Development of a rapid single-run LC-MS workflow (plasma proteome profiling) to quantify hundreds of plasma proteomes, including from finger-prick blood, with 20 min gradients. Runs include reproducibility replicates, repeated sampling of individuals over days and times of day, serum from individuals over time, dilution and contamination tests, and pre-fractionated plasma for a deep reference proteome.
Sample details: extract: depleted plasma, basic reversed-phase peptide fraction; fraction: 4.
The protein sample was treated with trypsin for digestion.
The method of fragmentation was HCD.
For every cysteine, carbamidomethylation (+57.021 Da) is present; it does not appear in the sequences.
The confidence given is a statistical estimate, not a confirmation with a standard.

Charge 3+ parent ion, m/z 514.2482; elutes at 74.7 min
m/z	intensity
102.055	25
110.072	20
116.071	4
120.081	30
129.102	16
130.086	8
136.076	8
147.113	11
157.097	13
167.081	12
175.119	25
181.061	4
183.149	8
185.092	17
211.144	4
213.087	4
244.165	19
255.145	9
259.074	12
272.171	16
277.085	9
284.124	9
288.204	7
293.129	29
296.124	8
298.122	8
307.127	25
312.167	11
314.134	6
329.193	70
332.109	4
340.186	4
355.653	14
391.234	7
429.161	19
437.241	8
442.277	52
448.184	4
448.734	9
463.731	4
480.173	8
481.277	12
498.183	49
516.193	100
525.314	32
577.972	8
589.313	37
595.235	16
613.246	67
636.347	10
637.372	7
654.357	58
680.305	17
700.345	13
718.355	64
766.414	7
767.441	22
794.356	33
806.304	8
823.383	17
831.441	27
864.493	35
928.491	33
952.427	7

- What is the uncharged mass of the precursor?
  Subtract 1.00728 from the m/z and multiply the result by 3: 1539.723 Da.

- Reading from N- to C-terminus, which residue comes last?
  Residue: arginine (R).

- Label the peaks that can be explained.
  175.12	y_1
272.17	y_2
329.19	y_3
442.28	y_4
589.31	y_5
718.36	y_6
831.44	y_7
928.49	y_8
185.09	b_2
314.13	b_3
429.16	b_4
516.19	b_5
613.25	b_6
823.38	b_8
952.43	b_9
255.15	y_2-NH3
312.17	y_3-NH3
525.31	y_5-CH4SO
654.36	y_6-CH4SO
700.35	y_6-H2O
767.44	y_7-CH4SO
864.49	y_8-CH4SO
167.08	b_2-H2O
296.12	b_3-H2O
498.18	b_5-H2O
595.24	b_6-H2O
157.10	a_2
183.15	internal PL-CO
211.14	internal PL
259.07	internal EM(ox)-H2O
277.09	internal EM(ox)
332.11	internal SED
340.19	internal PLE
437.24	internal PPLE
102.06	imm(E)

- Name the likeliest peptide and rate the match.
  PSEDSPPLEM(ox)LGPR, 99%

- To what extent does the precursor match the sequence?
  Calculation gives m/z 514.2486, hence an error of -0.7 ppm.